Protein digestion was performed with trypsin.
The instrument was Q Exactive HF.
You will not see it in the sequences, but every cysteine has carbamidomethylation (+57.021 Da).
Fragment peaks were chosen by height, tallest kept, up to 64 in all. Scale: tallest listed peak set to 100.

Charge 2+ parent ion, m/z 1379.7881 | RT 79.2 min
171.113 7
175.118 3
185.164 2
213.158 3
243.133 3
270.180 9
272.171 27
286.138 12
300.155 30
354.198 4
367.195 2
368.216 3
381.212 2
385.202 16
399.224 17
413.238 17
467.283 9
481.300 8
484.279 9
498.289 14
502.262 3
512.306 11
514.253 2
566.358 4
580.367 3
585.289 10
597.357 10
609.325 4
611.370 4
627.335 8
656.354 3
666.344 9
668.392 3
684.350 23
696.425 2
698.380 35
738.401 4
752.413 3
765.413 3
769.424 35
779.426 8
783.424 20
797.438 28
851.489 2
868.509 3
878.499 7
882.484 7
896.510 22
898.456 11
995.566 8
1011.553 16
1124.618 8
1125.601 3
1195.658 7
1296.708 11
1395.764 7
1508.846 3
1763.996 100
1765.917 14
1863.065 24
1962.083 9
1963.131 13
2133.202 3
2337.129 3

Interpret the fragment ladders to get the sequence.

The precursor ion (m/z 1379.7881, charge 2+) has a neutral mass of 2757.562 Da.

Take water plus a proton (19.018) as the start and read the y series from the C-terminus:
y1 175.118: +156.100 = R
y2 272.171: +97.053 = P
y4 502.262: +230.091 = possibly E + T, or M + V
y6 698.380: +196.118 = possibly P + V
y7 769.424: +71.044 = A
y8 898.456: +129.032 = E
y9 1011.553: +113.097 = L/I
y10 1124.618: +113.065 = L/I
y11 1195.658: +71.040 = A
y12 1296.708: +101.050 = T
y13 1395.764: +99.056 = V
y14 1508.846: +113.082 = L/I
Subtracting the last y ion from MH+: 1249.72 = an unassigned stretch

Reading the b ions from the N-terminus, with a proton (1.007) as the start:
b2 171.113: +170.106 = possibly A + V, or G + L/I
b3 300.155: +129.042 = E
b4 413.238: +113.083 = L/I
b5 512.306: +99.068 = V
b6 627.335: +115.029 = D
b7 684.350: +57.015 = G
b8 797.438: +113.088 = L/I
b9 896.510: +99.072 = V
b10 995.566: +99.056 = V

Given the precursor mass, the b ion at 995.566 and the y ion at 1508.846 break bonds that are 255.16 apart: possibly R + V

Sequence with mass gaps: {170.106}ELVDGLVV{255.16}LVTALLEA{196.118}{230.091}PR. Each L may be isoleucine.

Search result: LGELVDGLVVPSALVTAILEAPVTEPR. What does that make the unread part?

- LG: calculated 170.106, observed 170.106
- PSA: calculated 255.122, observed 255.16
- PV: calculated 196.121, observed 196.118
- TE: calculated 230.090, observed 230.091
The peptide's calculated mass is 2757.553 Da.

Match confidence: confident, 99%
Fragment assignments: [(1763.996, "y17"), (698.380, "y6"), (769.424, "y7"), (300.155, "b3"), (797.438, "b8"), (272.171, "y2"), (1863.065, "y18"), (684.350, "b7"), (896.510, "b9"), (399.224, "GELV internal"), (413.238, "b4"), (1011.553, "y9"), (286.138, "DGL internal"), (512.306, "b5"), (898.456, "y8"), (1296.708, "y12"), (666.344, "b7-H2O"), (270.180, "GLV internal"), (779.426, "b8-H2O"), (995.566, "b10"), (627.335, "b6"), (1124.618, "y10"), (878.499, "b9-H2O"), (171.113, "b2"), (1395.764, "y13"), (882.484, "y17 2+"), (1195.658, "y11"), (609.325, "b6-H2O"), (213.158, "LV internal"), (1508.846, "y14"), (243.133, "EL internal"), (656.354, "a7"), (868.509, "a9"), (502.262, "y4"), (175.118, "y1"), (185.164, "LV-CO internal")]